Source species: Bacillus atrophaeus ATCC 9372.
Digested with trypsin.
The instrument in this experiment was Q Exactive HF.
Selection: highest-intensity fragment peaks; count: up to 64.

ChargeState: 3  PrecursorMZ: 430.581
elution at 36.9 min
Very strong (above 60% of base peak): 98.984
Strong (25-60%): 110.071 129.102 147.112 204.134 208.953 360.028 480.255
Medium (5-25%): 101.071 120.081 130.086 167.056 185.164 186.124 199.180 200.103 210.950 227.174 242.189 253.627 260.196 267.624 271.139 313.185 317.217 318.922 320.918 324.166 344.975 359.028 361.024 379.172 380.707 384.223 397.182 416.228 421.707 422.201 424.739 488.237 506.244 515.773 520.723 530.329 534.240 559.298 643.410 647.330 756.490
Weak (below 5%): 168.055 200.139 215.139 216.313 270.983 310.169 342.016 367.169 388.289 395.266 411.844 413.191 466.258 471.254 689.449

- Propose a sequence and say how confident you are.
  HSTAHLLAQAIK
Match confidence: 99%
Alternative assignments: nothing close

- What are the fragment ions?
  m/z 110.071: imm(H)
m/z 129.102: y(1)-H2O
m/z 480.255: b(9)++
m/z 147.112: y(1)
m/z 267.624: b(5)++
m/z 324.166: b(6)++
m/z 397.182: b(4)
m/z 534.240: b(5)
m/z 130.086: y(1)-NH3
m/z 530.329: y(5)
m/z 643.410: y(6)
m/z 416.228: b(8)++
m/z 380.707: b(7)++
m/z 384.223: int LAQA
m/z 271.139: int AQA
m/z 379.172: b(4)-H2O
m/z 260.196: y(2)
m/z 756.490: y(7)
m/z 515.773: b(10)++
m/z 101.071: imm(Q)
m/z 506.244: a(5)
m/z 647.330: b(6)
m/z 313.185: int LAQ
m/z 471.254: b(9)-H2O++

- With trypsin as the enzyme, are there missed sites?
  There are none.

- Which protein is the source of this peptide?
  Threonine--tRNA ligase (thrS, A0ABM5LZS5), residues 76 to 87.

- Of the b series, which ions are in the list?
  b4, b5, b6, b7, b8, b9 and b10.

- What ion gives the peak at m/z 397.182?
  m/z 397.182 represents b(4), namely the first 4 residues (HSTA), charge 1+.